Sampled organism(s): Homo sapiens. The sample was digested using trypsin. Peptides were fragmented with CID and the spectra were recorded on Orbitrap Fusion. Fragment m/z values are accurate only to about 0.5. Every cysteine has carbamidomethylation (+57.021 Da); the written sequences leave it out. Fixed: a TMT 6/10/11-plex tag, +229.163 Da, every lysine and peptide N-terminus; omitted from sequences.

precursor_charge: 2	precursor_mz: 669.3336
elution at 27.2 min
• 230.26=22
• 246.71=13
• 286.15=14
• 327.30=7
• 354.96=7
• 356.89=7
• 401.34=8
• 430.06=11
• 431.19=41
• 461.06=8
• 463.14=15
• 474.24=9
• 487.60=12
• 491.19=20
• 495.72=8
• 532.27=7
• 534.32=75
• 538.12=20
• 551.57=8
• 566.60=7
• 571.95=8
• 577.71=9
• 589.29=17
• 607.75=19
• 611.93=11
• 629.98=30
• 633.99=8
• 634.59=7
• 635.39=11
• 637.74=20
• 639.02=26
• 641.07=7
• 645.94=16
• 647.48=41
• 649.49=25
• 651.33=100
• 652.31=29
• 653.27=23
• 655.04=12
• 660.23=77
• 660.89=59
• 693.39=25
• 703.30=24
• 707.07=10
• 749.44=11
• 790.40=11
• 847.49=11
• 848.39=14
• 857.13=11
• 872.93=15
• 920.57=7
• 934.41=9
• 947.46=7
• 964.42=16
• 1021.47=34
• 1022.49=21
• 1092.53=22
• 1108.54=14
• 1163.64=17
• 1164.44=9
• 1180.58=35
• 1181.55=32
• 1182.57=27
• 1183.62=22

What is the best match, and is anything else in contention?
SSSGSGGGGTAGAR
Assignment confidence: almost certain, 99%

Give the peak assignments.
286.15	y3-NH3 or y7-H2O^2
463.14	a3
491.19	b3
532.27	y6
589.29	y7
635.39	b5
660.23	prec-H2O^2
703.30	y9
749.44	b7
790.40	y10
847.49	y11
934.41	y12
947.46	b10-NH3
964.42	b10
1021.47	y13
1022.49	y13 M+1
1092.53	b12
1163.64	b13

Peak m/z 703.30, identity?
That's y9 at m/z 703.30, in other words the last 9 residues (GGGGTAGAR), charge 1+.

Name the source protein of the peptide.
CUE domain-containing protein 1 (CUEDC1, Q9NWM3), residues 8 to 21.

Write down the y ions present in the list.
y6, y7, y9, y10, y11, y12 and y13.

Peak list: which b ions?
b3, b5, b7, b10, b12 and b13.